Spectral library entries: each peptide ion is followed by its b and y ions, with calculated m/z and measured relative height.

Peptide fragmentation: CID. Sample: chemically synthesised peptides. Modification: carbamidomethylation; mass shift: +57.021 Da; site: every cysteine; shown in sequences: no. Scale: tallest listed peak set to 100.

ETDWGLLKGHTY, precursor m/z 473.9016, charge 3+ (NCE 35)
182.081 = 1 y(1); 210.598 = 1 y(3)^2+
231.098 = 1 b(2); 239.108 = 1 y(4)^2+
283.129 = 1 y(2); 303.156 = 5 y(5)^2+
346.124 = 1 b(3); 359.698 = 9 y(6)^2+
420.188 = 1 y(3); 444.751 = 100 y(8)^2+
472.248 = 1 b(8)^2+; 477.209 = 1 y(4)
500.759 = 1 b(9)^2+; 532.204 = 1 b(4)
537.790 = 30 y(9)^2+; 569.288 = 1 b(10)^2+
589.225 = 1 b(5); 595.304 = 19 y(10)^2+
605.304 = 1 y(5); 619.812 = 2 b(11)^2+
645.828 = 1 y(11)^2+; 702.309 = 1 b(6)
718.388 = 1 y(6); 815.393 = 1 b(7)
831.472 = 1 y(7); 888.494 = 1 y(8)
943.488 = 1 b(8); 1000.510 = 1 b(9)

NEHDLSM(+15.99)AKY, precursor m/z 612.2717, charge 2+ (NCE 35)
182.081 = 5 y(1); 244.093 = 3 b(2)
305.135 = 1 b(5)^2+; 308.144 = 1 y(5)^2+
310.176 = 16 y(2); 381.152 = 10 b(3)
381.213 = 10 y(3); 422.169 = 1 b(7)^2+
422.199 = 1 y(7)^2+; 457.687 = 2 b(8)^2+
490.729 = 100 y(8)^2+; 496.179 = 15 b(4)
521.735 = 28 b(9)^2+; 528.249 = 5 y(4)
555.250 = 4 y(9)^2+; 615.281 = 1 y(5)
696.295 = 6 b(6); 728.365 = 17 y(6)
843.330 = 32 b(7); 843.392 = 32 y(7)
914.367 = 42 b(8); 980.451 = 14 y(8)
1042.462 = 7 b(9); 1109.493 = 1 y(9)

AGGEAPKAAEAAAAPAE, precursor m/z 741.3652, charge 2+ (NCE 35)
219.098 = 1 y(2); 315.130 = 1 b(4)
316.150 = 42 y(3); 386.167 = 1 b(5)
387.187 = 11 y(4); 458.225 = 2 y(5)
477.238 = 1 b(11)^2+; 483.220 = 1 b(6)
500.259 = 1 y(11)^2+; 512.757 = 3 b(12)^2+
529.262 = 2 y(6); 548.275 = 12 b(13)^2+
583.794 = 15 b(14)^2+; 584.304 = 15 y(13)^2+
600.299 = 2 y(7); 611.315 = 1 b(7)
632.320 = 5 b(15)^2+; 648.825 = 1 y(14)^2+
667.839 = 10 b(16)^2+; 677.336 = 1 y(15)^2+
682.352 = 1 b(8); 729.341 = 1 y(8)
753.389 = 1 b(9); 800.378 = 1 y(9)
871.416 = 1 y(10); 882.432 = 2 b(10)
953.469 = 4 b(11); 999.511 = 1 y(11)
1024.506 = 9 b(12); 1095.543 = 19 b(13)
1096.563 = 11 y(12); 1166.580 = 100 b(14)
1167.600 = 49 y(13)

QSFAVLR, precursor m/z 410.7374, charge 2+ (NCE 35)
175.119 = 7 y(1); 216.098 = 5 b(2)
229.658 = 1 y(4)^2+; 288.203 = 100 y(2)
303.192 = 11 y(5)^2+; 363.166 = 2 b(3)
387.271 = 33 y(3); 434.203 = 1 b(4)
458.309 = 14 y(4); 533.272 = 1 b(5)
605.377 = 12 y(5); 646.356 = 1 b(6)
692.409 = 2 y(6)

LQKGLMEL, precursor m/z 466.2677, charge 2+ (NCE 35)
132.102 = 2 y(1); 214.137 = 1 b(4)^2+
242.150 = 45 b(2); 261.145 = 22 y(2)
336.199 = 3 b(6)^2+; 345.696 = 4 y(6)^2+
370.245 = 11 b(3); 392.185 = 39 y(3)
400.720 = 75 b(7)^2+; 409.726 = 12 y(7)^2+
427.266 = 8 b(4); 505.269 = 2 y(4)
540.350 = 22 b(5); 562.291 = 11 y(5)
671.391 = 56 b(6); 690.385 = 100 y(6)
800.433 = 47 b(7); 818.444 = 16 y(7)

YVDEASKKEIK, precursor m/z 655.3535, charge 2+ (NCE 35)
260.197 = 40 y(2); 263.139 = 17 b(2)
323.218 = 1 y(5)^2+; 366.734 = 1 y(6)^2+
378.166 = 25 b(3); 389.239 = 9 y(3)
397.190 = 1 b(7)^2+; 402.253 = 5 y(7)^2+
461.237 = 2 b(8)^2+; 466.774 = 23 y(8)^2+
507.209 = 14 b(4); 517.334 = 28 y(4)
524.288 = 100 y(9)^2+; 525.759 = 13 b(9)^2+
573.822 = 26 y(10)^2+; 578.246 = 8 b(5)
582.301 = 47 b(10)^2+; 645.429 = 8 y(5)
665.278 = 6 b(6); 732.461 = 51 y(6)
793.373 = 12 b(7); 803.499 = 55 y(7)
921.468 = 23 b(8); 932.541 = 36 y(8)
1047.568 = 98 y(9); 1050.510 = 81 b(9)
1146.636 = 6 y(10); 1163.594 = 70 b(10)

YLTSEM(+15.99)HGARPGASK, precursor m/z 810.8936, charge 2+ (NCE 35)
234.145 = 3 y(2); 277.155 = 7 b(2)
305.182 = 2 y(3); 362.203 = 2 y(4)
372.212 = 1 y(8)^2+; 378.202 = 6 b(3)
459.256 = 93 y(5); 465.234 = 4 b(4)
468.200 = 1 b(8)^2+; 514.259 = 11 y(10)^2+
578.780 = 5 y(11)^2+; 581.769 = 9 b(10)^2+
594.277 = 10 b(5); 615.357 = 61 y(6)
622.296 = 33 y(12)^2+; 630.296 = 1 b(11)^2+
658.806 = 11 b(12)^2+; 672.820 = 100 y(13)^2+
686.394 = 20 y(7); 694.325 = 20 b(13)^2+
729.362 = 22 y(14)^2+; 737.841 = 55 b(14)^2+
741.312 = 6 b(6); 743.416 = 84 y(8)
878.371 = 30 b(7); 880.475 = 63 y(9)
935.393 = 10 b(8); 1006.430 = 23 b(9)
1027.510 = 43 y(10); 1156.553 = 14 y(11)
1162.531 = 96 b(10); 1243.585 = 12 y(12)
1316.605 = 2 b(12); 1344.632 = 13 y(13)
1387.642 = 4 b(13); 1457.717 = 1 y(14)